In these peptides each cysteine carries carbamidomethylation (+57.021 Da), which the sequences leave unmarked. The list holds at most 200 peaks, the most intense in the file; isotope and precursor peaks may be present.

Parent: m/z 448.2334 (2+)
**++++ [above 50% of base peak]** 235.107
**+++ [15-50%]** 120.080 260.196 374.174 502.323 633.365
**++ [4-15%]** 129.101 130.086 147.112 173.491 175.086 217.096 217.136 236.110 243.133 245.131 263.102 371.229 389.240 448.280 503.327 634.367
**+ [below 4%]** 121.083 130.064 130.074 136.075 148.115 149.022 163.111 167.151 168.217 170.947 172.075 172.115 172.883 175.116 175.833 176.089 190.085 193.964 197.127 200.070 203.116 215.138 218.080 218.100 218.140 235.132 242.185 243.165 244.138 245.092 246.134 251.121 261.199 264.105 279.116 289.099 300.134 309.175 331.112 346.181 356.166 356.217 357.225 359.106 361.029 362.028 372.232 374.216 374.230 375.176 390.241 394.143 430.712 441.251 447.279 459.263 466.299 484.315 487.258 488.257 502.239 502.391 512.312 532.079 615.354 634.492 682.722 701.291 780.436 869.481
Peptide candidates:
1. DFMLELK, 0.99
Precursor mass error: +0.2 ppm
Backbone bonds with an ion: 6 of 6
Neutral mass: 894.452 Da
Order taken from the database: none
Ions assigned:
y1+ +K	147.112
y2+ +L	260.196
y3+ +E	389.240
y4+ +L	502.323
y5+ +M	633.365
y6+ +F	780.436
b2+ +DF	263.102
b3+ +M	394.143
y1-H2O+	129.101
y1-NH3+	130.086
y2-H2O+	242.185
y3-H2O+	371.229
y4-H2O+	484.315
y5-H2O+	615.354
b2-H2O+	245.092
a2+	235.107
LE-CO internal	215.138
ML-CO internal	217.136
LE internal	243.133
ML internal	245.131
FM-CO internal	251.121
FM internal	279.116
MLE-H2O internal	356.166
LEL internal	356.217
MLE internal	374.174
MLEL internal	487.258
imm F	120.080
imm F M+1	121.083
y1+ M+1	148.115
ML-CO internal M+1	218.140
a2+ M+1	236.110
LE internal M+1	244.138
ML internal M+1	246.134
y2+ M+1	261.199
b2+ M+1	264.105
y3-H2O+ M+1	372.232
MLE internal M+1	375.176
y3+ M+1	390.241
MLEL internal M+1	488.257
y4+ M+1	503.327
y5+ M+1	634.367

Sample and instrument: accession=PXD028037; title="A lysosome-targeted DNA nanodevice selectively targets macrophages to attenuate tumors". The biological source of the sample is Mus musculus. enzyme=trypsin. Which instrument and fragmentation? Orbitrap Fusion Lumos and HCD.